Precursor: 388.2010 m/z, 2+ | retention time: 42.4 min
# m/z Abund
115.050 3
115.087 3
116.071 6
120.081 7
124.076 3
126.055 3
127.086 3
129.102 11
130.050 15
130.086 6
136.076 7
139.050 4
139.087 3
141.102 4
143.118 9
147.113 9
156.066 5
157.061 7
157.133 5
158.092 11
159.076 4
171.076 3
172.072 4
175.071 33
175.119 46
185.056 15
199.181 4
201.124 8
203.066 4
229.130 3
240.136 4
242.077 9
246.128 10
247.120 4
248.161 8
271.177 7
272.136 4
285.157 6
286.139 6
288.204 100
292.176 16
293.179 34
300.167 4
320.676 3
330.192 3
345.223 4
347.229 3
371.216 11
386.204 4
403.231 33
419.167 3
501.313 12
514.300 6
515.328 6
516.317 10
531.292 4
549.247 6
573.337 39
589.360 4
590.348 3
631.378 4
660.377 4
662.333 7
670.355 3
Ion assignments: y2 (288.204), y1 (175.119), y5 (573.337), a2 (175.071), y3 (403.231), b2-H2O (185.056), y1-NH3 (158.092), y4 (516.317), b3-H2O (242.077), y2-NH3 (271.177), int(GID) (286.139), y3-NH3 (386.204), b2 (203.066)
Top hit: DSGIDLR
Probability correct: 0.99
PTMs: none | Precursor mass error: +0.3 ppm | Intensity explained: 50% | Protein's organism: Mycobacterium tuberculosis | Observed mass: 774.387 Da | Order not shown by the fragments: D1-S2

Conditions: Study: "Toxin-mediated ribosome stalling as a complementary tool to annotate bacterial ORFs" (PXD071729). The biological material was derived from Mycobacterium tuberculosis H37Rv. The protease here was trypsin. For these measurements the instrument was Orbitrap Eclipse.